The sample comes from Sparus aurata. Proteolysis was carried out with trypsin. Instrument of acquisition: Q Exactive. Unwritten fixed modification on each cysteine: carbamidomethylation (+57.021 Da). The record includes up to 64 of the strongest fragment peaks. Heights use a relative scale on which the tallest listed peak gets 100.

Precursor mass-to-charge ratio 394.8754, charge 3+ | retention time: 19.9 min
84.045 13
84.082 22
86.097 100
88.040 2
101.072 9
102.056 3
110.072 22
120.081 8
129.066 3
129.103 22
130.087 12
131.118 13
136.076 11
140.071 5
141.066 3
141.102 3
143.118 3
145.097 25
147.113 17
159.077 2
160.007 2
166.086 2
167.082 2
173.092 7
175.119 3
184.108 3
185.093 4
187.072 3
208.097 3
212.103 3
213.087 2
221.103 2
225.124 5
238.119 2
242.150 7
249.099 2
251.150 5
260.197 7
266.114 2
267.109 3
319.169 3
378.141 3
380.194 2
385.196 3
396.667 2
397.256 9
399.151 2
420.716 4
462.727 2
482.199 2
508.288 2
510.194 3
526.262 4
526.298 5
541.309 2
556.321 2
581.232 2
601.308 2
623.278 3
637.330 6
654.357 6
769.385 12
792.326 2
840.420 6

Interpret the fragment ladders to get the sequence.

Precursor m/z 394.8754 at 3+ works out to 1181.604 Da neutral mass.

y ladder, read from the C-terminal end, beginning with water plus a proton (19.018):
y1 147.113: +128.095 = K
y2 260.197: +113.084 = L/I
y3 397.256: +137.059 = H
y4 526.298: +129.042 = E
y5 654.357: +128.059 = Q
y6 769.385: +115.028 = D
y7 840.420: +71.035 = A
Mass difference, last y ion to MH+: 342.19 = a gap (could be R + W, in either order)

Result: [342.19]ADQEHLK, incomplete where a mass is shown. Each L may be isoleucine.

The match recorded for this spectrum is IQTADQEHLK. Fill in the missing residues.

Gap 342.19 -> IQT (342.190)
Its calculated mass is 1181.604 Da, and the precursor gives 1181.604.

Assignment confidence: near certain, 99%
Labelled peaks: 147.11 y1 +K, 260.20 y2 +L, 397.26 y3 +H, 526.30 y4 +E, 654.36 y5 +Q, 769.39 y6 +D, 385.20 y6^2, 840.42 y7 +A, 420.72 y7^2, 242.15 b2 +IQ, 129.10 y1-H2O, 130.09 y1-NH3, 508.29 y4-H2O, 637.33 y5-NH3, 319.17 y5-NH3^2, 462.73 y8-NH3^2, 526.26 y9-H2O^2, 225.12 b2-NH3, 145.10 int(TA-CO), 159.08 int(AD-CO), 173.09 int(TA), 187.07 int(AD), 249.10 int(EH-H2O), 251.15 int(HL), 267.11 int(EH), 380.19 int(EHL), 510.19 int(DQEH), 84.05 immonium E-H2O, 84.08 immonium K-NH3, 86.10 immonium L/I, 88.04 immonium D, 101.07 immonium Q, 102.06 immonium E, 110.07 immonium H